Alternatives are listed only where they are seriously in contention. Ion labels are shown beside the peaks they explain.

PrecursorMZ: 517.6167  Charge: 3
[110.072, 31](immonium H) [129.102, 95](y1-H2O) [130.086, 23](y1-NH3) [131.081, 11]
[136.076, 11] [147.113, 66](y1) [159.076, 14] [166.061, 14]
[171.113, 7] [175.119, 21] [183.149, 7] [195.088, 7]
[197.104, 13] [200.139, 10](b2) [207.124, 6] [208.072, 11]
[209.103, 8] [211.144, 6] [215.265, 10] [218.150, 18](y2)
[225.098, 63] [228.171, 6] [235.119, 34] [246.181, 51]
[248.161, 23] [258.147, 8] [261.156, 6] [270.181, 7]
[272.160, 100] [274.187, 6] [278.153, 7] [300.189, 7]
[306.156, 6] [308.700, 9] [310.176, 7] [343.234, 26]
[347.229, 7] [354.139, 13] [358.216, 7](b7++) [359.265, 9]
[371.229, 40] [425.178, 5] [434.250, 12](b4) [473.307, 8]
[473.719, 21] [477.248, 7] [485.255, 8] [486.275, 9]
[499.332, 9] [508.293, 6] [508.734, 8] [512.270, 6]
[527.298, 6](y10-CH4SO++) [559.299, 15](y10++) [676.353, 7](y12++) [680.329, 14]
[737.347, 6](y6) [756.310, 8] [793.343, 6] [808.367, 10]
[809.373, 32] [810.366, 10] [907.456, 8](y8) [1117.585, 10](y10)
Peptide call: KAPHPLAVM[Oxidation]DKEAK
Confidence: 99%
Lower-ranked matches: -
Modified residues: oxidation on M9; Molecular formula: C68H115N19O20S; Monoisotopic mass: 1549.8286 Da; Mass error: -0.2 ppm; Backbone bonds with an ion: 7 of 13; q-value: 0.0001; Source protein: Eukaryotic elongation factor-1 B gamma (EEF1Bgamma, D7G6C4); Position in protein: 258-271; Taxon: Ectocarpus siliculosus; Measured neutral mass: 1549.828 Da; Order taken from the database: K1-A2, P3-H4, P5-L6, M9-E12
Looks chimeric with: SHEAMAGAMK, 2+, precursor 516.73. Ions: 225.098 b2 | 278.153 y2 | 354.139 b3 | 425.178 b4 | 477.248 y5 | 808.367 y8

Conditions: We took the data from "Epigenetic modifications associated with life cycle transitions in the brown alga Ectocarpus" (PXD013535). Sample source (organism): Ectocarpus siliculosus. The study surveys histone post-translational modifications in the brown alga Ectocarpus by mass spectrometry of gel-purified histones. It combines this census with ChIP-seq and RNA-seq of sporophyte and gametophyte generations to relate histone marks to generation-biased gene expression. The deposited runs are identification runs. Experimental condition: strain: Ec32; material: histones from isolated nuclei; extract: acid-extracted histones, SDS-PAGE gel band, protease digest. Protease: trypsin. Mass spectrometer: Q Exactive HF-X. Fragmentation method: HCD.